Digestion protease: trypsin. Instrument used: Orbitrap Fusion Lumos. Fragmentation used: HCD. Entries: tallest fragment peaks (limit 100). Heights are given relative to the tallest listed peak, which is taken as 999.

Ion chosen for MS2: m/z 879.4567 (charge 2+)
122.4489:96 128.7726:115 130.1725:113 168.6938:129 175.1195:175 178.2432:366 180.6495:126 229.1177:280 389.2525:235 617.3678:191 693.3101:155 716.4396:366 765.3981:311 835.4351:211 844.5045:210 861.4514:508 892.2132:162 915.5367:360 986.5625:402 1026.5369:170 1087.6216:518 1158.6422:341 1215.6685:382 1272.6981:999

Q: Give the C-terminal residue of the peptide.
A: K = lysine.

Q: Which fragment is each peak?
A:
229.1177	b2+
389.2525	y3+
617.3678	y5+
716.4396	y6+
765.3981	y15++
844.5045	y7+
915.5367	y8+
986.5625	y9+
1087.6216	y10+
1158.6422	y11+
1215.6685	y12+
1272.6981	y13+

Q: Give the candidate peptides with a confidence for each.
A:
1. LDEQGGATAAQVEVNKK (confidence 99%)

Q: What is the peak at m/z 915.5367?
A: The peak at m/z 915.5367 comes from y8+, that is, the last 8 residues (AQVEVNKK), charge 1+.